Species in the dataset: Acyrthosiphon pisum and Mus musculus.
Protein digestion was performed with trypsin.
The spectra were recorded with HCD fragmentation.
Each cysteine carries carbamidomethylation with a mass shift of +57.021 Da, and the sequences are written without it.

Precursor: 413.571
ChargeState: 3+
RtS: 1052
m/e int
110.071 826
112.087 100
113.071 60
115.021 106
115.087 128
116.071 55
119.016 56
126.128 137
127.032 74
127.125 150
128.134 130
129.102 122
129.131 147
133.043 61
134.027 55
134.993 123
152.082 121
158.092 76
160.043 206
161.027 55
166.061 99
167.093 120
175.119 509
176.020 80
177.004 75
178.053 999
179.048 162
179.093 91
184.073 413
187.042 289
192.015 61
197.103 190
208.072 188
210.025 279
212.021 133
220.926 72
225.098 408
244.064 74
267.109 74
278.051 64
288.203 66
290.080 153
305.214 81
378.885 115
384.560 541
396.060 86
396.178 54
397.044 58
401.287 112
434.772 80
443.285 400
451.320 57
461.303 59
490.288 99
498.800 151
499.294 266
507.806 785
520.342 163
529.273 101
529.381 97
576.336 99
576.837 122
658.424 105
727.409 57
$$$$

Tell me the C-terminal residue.
Arginine (R)

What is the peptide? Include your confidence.
SHEAREKLLR (firm, 99%)

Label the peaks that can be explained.
110.07 [H immonium], 112.09 [R-NH3 immonium], 158.09 [y1-NH3], 175.12 [y1], 197.10 [a2], 225.10 [b2], 288.20 [y2], 384.56 [y9^3], 401.29 [y3], 434.77 [y7-NH3^2], 443.29 [y7^2], 498.80 [y8-H2O^2], 499.29 [y8-NH3^2], 507.81 [y8^2], 529.38 [y4], 576.34 [y9^2], 576.84 [y9^2 iso1], 658.42 [y5]